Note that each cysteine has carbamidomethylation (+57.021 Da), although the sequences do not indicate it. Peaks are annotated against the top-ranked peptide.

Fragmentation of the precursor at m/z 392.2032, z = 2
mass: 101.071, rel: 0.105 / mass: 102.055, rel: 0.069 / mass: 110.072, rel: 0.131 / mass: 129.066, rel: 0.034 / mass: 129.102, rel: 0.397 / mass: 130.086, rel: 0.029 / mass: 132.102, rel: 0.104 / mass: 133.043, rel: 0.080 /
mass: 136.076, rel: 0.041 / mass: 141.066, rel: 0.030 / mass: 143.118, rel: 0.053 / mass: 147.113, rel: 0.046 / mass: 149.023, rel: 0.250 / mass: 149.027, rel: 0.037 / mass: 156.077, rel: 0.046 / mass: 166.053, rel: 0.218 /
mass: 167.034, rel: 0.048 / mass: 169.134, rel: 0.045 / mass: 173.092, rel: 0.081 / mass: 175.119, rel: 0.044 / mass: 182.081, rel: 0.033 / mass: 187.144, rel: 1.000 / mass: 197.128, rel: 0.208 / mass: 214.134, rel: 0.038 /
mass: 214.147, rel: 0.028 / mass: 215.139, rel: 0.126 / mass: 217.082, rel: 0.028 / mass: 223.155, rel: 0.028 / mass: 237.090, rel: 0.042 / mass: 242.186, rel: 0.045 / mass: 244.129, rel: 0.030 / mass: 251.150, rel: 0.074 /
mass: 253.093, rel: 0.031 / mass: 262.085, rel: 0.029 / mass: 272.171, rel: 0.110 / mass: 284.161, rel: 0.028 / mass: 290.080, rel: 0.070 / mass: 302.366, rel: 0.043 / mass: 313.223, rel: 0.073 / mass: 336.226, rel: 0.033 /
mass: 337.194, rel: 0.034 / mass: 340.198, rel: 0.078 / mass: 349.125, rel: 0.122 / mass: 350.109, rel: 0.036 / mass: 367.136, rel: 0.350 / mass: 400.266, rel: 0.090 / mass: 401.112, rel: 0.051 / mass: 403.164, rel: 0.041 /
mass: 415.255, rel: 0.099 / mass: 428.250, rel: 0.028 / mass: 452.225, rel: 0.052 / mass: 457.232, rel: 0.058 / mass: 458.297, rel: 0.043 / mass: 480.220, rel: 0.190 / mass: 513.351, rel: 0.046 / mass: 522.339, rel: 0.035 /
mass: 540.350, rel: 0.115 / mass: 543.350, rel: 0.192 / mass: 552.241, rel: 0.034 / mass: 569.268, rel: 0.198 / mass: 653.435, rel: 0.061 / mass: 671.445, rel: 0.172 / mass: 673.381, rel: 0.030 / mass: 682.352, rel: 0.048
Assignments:
* 340.198 = y3
* 569.268 = y5
* 682.352 = y6
* 215.139 = b2
* 552.241 = y5-NH3
* 197.128 = b2-H2O
* 187.144 = a2
* 367.136 = int NDH
* 480.220 = int LNDH
* 110.072 = imm(H)
Best match: TLNDHIA - 40%
Measured neutral mass: 782.392 Da

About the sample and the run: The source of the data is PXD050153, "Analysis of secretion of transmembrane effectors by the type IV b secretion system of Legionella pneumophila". Species of origin: Legionella pneumophila. The digestion used trypsin. Instrument and fragmentation method: Q Exactive, HCD.